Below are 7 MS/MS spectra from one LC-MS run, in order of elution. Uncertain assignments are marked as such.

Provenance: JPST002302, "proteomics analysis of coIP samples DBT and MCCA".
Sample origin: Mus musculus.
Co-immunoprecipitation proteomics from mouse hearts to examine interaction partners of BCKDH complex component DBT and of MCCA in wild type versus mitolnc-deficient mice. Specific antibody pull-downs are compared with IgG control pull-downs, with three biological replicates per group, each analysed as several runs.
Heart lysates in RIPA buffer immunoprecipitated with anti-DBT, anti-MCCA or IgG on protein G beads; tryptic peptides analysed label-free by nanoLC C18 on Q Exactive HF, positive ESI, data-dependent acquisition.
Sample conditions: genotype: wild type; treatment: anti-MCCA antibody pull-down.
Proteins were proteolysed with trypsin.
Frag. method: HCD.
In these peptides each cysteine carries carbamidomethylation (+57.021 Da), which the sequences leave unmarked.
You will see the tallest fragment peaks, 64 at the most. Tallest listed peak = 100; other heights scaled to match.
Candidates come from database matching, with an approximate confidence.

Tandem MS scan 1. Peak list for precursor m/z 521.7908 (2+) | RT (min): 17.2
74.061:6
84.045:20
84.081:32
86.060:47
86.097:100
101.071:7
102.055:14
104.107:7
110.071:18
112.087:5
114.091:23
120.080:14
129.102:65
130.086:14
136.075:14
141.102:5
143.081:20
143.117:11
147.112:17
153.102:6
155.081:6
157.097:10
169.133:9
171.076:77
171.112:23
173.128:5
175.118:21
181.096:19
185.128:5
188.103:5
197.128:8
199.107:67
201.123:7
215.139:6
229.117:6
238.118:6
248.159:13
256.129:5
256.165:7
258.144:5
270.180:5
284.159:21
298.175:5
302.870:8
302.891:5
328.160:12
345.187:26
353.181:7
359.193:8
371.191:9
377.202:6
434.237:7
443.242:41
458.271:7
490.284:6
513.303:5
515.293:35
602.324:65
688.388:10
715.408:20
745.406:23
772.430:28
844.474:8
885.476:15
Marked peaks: immonium L/I at 86.097; b2 at 199.107; y1-H2O at 129.102; immonium K-NH3 at 84.081; a2 at 171.112; a1 at 114.091; y7 at 745.406; immonium E-H2O at 84.045; b2-H2O at 181.096; y1 at 147.112; immonium E at 102.055; y1-NH3 at 130.086; y2 at 248.159; y6 at 688.388; y8 at 844.474; y3-H2O at 359.193; b5-H2O at 434.237; y3 at 377.202; immonium T at 74.061; y4 at 490.284; internal GPT-H2O at 238.118; b3 at 298.175; a3 at 270.180; internal GPT at 256.129
Likeliest peptide: (ac)-VGVGPTIETK
Match confidence: more likely than not
Alternative assignments: n/a

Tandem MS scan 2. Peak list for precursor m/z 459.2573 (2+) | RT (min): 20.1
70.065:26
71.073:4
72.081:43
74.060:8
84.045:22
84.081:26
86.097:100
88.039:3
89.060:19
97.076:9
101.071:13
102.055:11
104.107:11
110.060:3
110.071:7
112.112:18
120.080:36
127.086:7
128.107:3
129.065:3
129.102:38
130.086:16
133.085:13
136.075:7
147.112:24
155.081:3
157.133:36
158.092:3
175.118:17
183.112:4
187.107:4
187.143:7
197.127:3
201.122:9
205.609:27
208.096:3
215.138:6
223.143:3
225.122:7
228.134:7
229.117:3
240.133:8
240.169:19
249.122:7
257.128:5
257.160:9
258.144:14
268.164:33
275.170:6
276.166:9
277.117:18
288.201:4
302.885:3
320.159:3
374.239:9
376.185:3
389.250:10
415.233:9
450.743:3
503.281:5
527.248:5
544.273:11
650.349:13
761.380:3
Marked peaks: immonium L/I at 86.097; immonium V at 72.081; y1-H2O at 129.102; immonium F at 120.080; b2 at 268.164; immonium K-NH3 at 84.081; y1 at 147.112; immonium E-H2O at 84.045; a2 at 240.169; internal FE at 277.117; a1 at 112.112; y1-NH3 at 130.086; y2-NH3 at 258.144; immonium Q at 101.071; y5 at 650.349; immonium E at 102.055; b4 at 544.273; b3 at 415.233; y2-H2O at 257.160; y3 at 374.239; internal EV-CO at 201.122; internal FE-CO at 249.122; internal VQ at 228.134; y2 at 275.170; b4-NH3 at 527.248; y4 at 503.281; y6-NH3 at 761.380; internal FEV at 376.185; internal EV at 229.117; p-NH3++ at 450.743
Likeliest peptide: (+26)-LQFEVQK
Match confidence: highly likely
Alternative assignments: n/a
From protein: Titin (Ttn, A2ASS6) | Organism: Mus musculus | Stretches of unproven order: L1-Q2

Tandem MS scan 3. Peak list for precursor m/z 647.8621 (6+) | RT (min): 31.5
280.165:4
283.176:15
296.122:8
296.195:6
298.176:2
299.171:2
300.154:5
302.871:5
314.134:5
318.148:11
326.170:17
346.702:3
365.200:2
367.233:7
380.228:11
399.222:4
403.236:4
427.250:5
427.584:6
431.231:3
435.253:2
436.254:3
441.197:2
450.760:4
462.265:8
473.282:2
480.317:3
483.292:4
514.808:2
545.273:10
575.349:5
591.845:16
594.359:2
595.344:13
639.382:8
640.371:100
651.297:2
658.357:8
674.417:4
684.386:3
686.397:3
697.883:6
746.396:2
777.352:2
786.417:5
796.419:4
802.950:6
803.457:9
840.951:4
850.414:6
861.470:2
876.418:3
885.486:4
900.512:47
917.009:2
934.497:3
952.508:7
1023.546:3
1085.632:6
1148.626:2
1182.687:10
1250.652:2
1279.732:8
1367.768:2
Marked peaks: y12++ at 640.371; y8 at 900.512; internal EPV at 326.170; y11++ at 591.845; internal GKP at 283.176; internal PVVALD at 595.344; b3 at 318.148; internal PPGK at 380.228; b5 at 545.273; y11 at 1182.687; y7 at 803.457; y12 at 1279.732; b6 at 658.357; y4 at 462.265; internal PSE-H2O at 296.122; b4-CH4SO at 367.233; y15++ at 802.950; y13++ at 697.883; y10 at 1085.632; internal PVV at 296.195; y12+++ iso1 at 427.584; y5 at 575.349; internal PSE at 314.134; internal ALD at 300.154; b8 at 786.417; y12+++ at 427.250; y6 at 674.417; y8++ at 450.760; internal PSL-H2O at 280.165; a4 at 403.236; internal VALD at 399.222; b9 at 885.486; b17++ at 840.951; b4 at 431.231; internal PVVAL at 480.317; b14++ at 684.386; b14 at 1367.768; internal PSL at 298.176; internal AIN at 299.171; b6-CH4SO at 594.359; internal DPID at 441.197; y9++ at 514.808; y17++ at 917.009
Likeliest peptide: VM(ox)AINLAGVGKPSLPSEPVVALDPIDPPGKPEVISVTR picked at isotope +3
Match confidence: almost certain
Alternative assignments: n/a
From protein: Titin (Ttn, A2ASS6) | Organism: Mus musculus | Stretches of unproven order: V1-A3, A7-G8, G10-L14, P15-E17, P18-A21, L22-D23, P24-I25, S35-R38

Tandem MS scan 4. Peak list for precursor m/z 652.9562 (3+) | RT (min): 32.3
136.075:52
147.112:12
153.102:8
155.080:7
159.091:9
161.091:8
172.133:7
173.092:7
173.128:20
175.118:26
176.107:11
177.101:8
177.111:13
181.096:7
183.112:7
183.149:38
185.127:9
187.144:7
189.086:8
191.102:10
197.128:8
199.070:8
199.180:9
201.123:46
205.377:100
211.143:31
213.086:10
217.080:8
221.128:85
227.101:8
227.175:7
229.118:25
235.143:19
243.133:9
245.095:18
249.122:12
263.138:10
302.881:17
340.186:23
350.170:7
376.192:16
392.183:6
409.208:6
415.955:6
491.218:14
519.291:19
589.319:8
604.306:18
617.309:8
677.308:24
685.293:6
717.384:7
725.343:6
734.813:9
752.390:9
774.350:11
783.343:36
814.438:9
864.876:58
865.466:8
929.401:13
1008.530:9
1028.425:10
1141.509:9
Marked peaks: y13++ at 864.876; immonium Y at 136.075; a2 at 201.123; y12++ at 783.343; y1 at 175.118; b2 at 229.118; y10++ at 677.308; y14++ at 929.401; y5 at 774.350; y11++ at 734.813; immonium W at 159.091; b3 at 392.183
Likeliest peptide: VEYPDLTIDDSYWYR plus a sodium ion in place of a proton (+21.982 Da), site not determined
Match confidence: highly likely
Alternative assignments: n/a
From protein: Laminin subunit alpha-2 (Lama2, Q60675) | Organism: Mus musculus

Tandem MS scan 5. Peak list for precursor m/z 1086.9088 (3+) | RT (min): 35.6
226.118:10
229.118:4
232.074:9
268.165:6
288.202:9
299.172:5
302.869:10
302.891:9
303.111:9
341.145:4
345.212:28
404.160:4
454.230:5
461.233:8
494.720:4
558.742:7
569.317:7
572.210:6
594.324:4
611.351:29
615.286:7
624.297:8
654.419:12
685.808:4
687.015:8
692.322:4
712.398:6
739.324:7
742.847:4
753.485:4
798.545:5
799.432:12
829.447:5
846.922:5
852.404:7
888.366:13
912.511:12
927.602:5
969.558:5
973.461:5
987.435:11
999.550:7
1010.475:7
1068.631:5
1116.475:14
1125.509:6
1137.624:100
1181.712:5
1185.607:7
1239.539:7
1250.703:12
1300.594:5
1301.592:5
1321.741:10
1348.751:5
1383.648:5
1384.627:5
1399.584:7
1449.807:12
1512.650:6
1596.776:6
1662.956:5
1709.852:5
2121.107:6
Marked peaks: y10 at 1137.624; y5 at 611.351; b12-H2O at 1116.475; y7 at 799.432; y8 at 912.511; y13 at 1449.807; y11 at 1250.703; internal PQ at 226.118; y12 at 1321.741; b3 at 303.111; b2 at 232.074; y2 at 288.202; y10++ at 569.317; b21 at 2121.107; y6 at 712.398; b16 at 1596.776; b6-NH3 at 572.210; b17-NH3++ at 846.922; b17 at 1709.852; internal VQA at 299.172; b4 at 404.160; y5-NH3 at 594.324; b14++ at 685.808
Likeliest peptide: CAATNAAGTTQSHVLLLVQALPQISTPPEIR picked at isotope +1
Match confidence: highly likely
Alternative assignments: n/a
From protein: Basement membrane-specific heparan sulfate proteoglycan core protein (Hspg2, Q05793) | Organism: Mus musculus | Stretches of unproven order: C1-A2, N5-V14, P22-Q23, P27-E29, I30-R31

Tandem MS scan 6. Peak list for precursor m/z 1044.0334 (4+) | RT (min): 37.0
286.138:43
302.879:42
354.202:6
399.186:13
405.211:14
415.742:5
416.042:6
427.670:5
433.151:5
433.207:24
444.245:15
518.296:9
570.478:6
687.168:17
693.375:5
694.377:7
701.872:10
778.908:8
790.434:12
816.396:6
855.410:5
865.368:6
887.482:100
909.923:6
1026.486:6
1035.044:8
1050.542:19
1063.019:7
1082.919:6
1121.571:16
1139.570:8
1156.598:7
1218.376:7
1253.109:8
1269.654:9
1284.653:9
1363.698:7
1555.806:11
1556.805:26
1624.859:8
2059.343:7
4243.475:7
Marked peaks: y8 at 887.482; b3 at 286.138; b4 at 433.207; y9 at 1050.542; y10 at 1121.571; y8++ at 444.245; a4 at 405.211; y7 at 790.434; y6 iso1 at 694.377; y12 at 1363.698; y6 at 693.375
Likeliest peptide: GDIFIPYESRPDVVLQGNQM(ox)SIAFLELAYPPPGQVHR picked at isotope +3
Match confidence: about even
Alternative assignments: GDIFIPYESRP(ox)DVVLQGNQMSIAFLELAYPPPGQVHR picked at isotope +3 [less likely]; GDIFIP(ox)YESRPDVVLQGNQMSIAFLELAYPPPGQVHR picked at isotope +3 [less likely]
Positional isomers that this scan does not fully resolve.

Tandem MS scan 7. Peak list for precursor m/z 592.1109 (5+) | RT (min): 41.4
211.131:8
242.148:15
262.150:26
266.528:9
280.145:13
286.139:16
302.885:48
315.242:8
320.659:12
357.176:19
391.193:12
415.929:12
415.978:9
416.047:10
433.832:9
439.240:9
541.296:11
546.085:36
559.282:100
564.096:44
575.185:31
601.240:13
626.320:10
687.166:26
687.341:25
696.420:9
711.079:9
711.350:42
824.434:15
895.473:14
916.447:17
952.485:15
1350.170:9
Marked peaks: y5 at 559.282; b6 at 711.350; y2 at 262.150; y6 at 687.341; internal AGID at 357.176; y8 at 916.447; internal GID at 286.139; b7 at 824.434; internal IQ at 242.148; b9 at 952.485; b8 at 895.473; y5++ at 280.145; y3 at 391.193; b5++ at 320.659; b12++ at 626.320
Likeliest peptide: EHLLM(ox)ALAGIDALLIQASYTQQPAESR picked at isotope +1
Match confidence: highly likely
Alternative assignments: n/a
From protein: Basement membrane-specific heparan sulfate proteoglycan core protein (Hspg2, Q05793) | Organism: Mus musculus | Stretches of unproven order: E1-M5, I10-A12, L13-Y19, T20-Q21, P23-A24, S26-R27